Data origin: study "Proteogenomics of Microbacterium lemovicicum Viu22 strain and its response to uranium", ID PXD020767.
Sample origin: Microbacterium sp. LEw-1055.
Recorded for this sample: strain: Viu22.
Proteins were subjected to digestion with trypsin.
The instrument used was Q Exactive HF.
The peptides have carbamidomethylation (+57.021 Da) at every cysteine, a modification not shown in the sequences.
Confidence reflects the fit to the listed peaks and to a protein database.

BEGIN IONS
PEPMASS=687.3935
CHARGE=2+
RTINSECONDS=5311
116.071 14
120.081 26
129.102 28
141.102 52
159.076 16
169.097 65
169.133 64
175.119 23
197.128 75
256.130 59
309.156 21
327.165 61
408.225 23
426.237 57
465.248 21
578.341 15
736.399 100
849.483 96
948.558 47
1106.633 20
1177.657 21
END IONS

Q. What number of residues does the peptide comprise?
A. Length: 15 residues.

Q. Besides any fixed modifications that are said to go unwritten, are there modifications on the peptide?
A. Negative.

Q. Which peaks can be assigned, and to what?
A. [(408.225, "y4"), (465.248, "y5 +G"), (578.341, "y6 +L"), (736.399, "y8 +GT"), (849.483, "y9 +L"), (948.558, "y10 +V"), (1106.633, "y12 +SA"), (1177.657, "y13 +A"), (197.128, "b2 +VP"), (426.237, "b5 +ASA"), (129.102, "y1-18"), (169.133, "a2"), (141.102, "PA-28 internal"), (159.076, "AS internal"), (169.097, "PA internal"), (256.130, "PAS internal"), (327.165, "PASA internal"), (120.081, "Imm-F")]

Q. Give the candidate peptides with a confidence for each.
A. VPASAVLGTLGGGFK (0.99)

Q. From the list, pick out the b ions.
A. b2 and b5.